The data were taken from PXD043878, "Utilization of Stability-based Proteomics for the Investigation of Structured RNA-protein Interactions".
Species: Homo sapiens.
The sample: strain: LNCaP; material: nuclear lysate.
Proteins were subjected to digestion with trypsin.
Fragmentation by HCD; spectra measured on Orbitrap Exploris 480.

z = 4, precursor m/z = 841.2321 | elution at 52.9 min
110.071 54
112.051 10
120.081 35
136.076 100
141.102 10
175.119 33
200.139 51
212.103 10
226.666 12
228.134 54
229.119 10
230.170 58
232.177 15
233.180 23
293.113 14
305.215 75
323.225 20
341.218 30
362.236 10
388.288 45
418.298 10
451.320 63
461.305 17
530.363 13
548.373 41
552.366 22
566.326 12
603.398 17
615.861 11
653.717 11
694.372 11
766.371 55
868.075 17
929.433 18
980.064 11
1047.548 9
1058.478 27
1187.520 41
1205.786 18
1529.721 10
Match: (+304.21)-GMSADYEEILDVPK(+304.21)PQK(+304.21)PK(+304.21) (0.99)
Modifications: a TMTpro tag on the N-terminus, a TMTpro tag on K14, a TMTpro tag on K17 and a TMTpro tag on K19
Chemical formula: C127[13C]28H253N27[15N]8O43S
Error: -3.5 ppm
Share of listed intensity explained: 45%
Bonds covered: 9 of 18
Species: Homo sapiens
Residues whose order the peaks leave open: M2-D5, I9-V12, P13-K14, P15-K17
Assignments: 136.076 is imm Y | 305.215 is intact tag | 362.236 is b1+ | 451.320 is y1+ | 530.363 is y2-H2O+ | 548.373 is y2+ | 603.398 is y5++ | 766.371 is b5+ | 868.075 is y7++ | 929.433 is b6+ | 1058.478 is b7+ | 1187.520 is b8+ | 1205.786 is y5+